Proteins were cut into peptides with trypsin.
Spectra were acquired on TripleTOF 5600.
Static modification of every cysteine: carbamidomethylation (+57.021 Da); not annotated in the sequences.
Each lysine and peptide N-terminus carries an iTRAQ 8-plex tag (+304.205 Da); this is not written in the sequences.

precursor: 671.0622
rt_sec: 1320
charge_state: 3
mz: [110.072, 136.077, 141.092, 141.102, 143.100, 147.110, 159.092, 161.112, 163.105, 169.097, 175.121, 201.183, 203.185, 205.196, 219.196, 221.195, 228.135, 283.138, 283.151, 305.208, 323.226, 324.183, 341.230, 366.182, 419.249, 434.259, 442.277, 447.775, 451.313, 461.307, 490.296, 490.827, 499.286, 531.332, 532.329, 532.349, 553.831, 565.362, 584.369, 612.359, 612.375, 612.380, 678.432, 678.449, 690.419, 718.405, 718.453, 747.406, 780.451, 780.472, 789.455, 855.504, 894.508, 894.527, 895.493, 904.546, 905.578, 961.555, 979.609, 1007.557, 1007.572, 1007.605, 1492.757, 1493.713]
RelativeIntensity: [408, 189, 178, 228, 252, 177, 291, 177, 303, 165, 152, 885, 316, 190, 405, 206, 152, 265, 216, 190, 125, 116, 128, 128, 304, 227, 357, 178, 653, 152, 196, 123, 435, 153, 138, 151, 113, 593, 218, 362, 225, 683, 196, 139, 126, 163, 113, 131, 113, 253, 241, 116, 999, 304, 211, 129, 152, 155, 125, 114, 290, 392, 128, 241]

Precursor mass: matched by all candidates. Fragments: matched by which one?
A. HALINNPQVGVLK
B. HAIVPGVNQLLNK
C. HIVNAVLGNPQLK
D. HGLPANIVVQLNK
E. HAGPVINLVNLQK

Candidate D. Matched ions (b and y): 2 for A, 4 for B, 2 for C, 12 for D and 4 for E.

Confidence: near certain
Peak assignments:
y1: 451.313
y2: 565.362
y3: 678.449
y5: 905.578
b1: 442.277
b2: 499.286
b3: 612.375
b5: 780.472
b6: 894.508
b6++: 447.775
b7: 1007.605
b8++: 553.831
y4-NH3: 789.455
a3: 584.369
a7: 979.609
int PAN: 283.138
Imm-H: 110.072
whole tag: 305.208